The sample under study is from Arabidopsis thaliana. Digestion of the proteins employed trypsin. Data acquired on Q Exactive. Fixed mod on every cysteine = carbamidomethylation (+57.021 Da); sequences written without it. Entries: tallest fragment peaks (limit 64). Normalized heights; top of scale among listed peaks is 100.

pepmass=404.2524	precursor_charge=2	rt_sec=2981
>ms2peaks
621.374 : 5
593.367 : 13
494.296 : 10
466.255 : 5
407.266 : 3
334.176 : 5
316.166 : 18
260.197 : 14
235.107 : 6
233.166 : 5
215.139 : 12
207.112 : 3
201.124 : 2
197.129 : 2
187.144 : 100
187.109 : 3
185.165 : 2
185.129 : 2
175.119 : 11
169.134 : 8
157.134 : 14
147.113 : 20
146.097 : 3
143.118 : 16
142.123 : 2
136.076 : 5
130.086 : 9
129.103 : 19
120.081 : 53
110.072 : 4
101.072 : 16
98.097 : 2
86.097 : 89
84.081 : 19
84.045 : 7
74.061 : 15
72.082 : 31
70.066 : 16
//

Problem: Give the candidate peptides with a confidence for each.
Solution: TLVSFIK
Estimated confidence: secure, 99%

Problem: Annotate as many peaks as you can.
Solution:
ion	m/z
immonium V	72.082
a1+	74.061
immonium K-NH3	84.081
immonium L/I	86.097
immonium F	120.081
y1-H2O+	129.103
y1-NH3+	130.086
y1+	147.113
VS internal	187.109
a2+	187.144
b2-H2O+	197.129
SF-CO internal	207.112
b2+	215.139
SF internal	235.107
y2+	260.197
VSF-H2O internal	316.166
VSF internal	334.176
y3+	407.266
y4+	494.296
y5+	593.367

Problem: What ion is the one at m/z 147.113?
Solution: Peak at m/z 147.113, assigned y1+: the last residue (K), charge 1+.

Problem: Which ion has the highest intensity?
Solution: Ion: a2+. m/z: 187.144. Corresponds to the first 2 residues (TL), charge 1+, minus CO.

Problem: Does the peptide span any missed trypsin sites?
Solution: Missed sites: 0.